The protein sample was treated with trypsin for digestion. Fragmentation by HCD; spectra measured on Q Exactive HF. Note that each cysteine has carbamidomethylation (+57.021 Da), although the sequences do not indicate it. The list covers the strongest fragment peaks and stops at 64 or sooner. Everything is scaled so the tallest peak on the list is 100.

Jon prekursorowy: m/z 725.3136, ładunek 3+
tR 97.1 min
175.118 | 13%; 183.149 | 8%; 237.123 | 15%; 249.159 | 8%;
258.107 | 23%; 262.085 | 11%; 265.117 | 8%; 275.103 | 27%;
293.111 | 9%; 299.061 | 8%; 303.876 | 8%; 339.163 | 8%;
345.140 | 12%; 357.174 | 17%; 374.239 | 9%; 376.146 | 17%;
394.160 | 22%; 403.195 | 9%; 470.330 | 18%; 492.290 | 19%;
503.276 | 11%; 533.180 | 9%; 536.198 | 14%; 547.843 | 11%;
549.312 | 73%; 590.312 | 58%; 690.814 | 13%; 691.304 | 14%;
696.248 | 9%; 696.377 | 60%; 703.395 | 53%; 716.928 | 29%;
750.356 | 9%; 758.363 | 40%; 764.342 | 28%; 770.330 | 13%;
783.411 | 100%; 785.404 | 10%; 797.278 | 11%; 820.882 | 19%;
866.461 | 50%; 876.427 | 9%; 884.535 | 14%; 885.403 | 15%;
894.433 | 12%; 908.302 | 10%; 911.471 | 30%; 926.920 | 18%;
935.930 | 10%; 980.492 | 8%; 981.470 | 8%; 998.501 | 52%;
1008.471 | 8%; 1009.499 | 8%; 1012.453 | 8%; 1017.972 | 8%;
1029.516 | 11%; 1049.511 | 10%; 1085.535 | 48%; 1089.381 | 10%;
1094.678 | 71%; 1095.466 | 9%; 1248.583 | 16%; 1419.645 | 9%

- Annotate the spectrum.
  y(1): 175.12
y(4): 492.29
y(5): 549.31
y(6): 696.38
y(7): 783.41
y(8): 911.47
y(9): 998.50
y(10): 1085.54
y(11): 1248.58
y(13): 1419.65
b(2): 293.11
b(3): 394.16
b(9): 1089.38
y(8)-NH3: 894.43
y(9)-H2O: 980.49
y(9)-NH3: 981.47
b(2)-H2O: 275.10
b(3)-H2O: 376.15
b(8)-H2O: 908.30
a(2): 265.12
internal TC: 262.09

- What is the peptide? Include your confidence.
  [Acetyl]-SYTCNSGNYSSQSFGGFLR (prob. 99%)
Probably co-isolated: LATDKNDPHLCDFIETYYLSEQVK (4+, m/z 725.60): y(3) 374.24, y(4) 503.28, y(5) 590.31, y(6) 703.40, b(7) 758.36, y(7) 866.46, y(8) 1029.52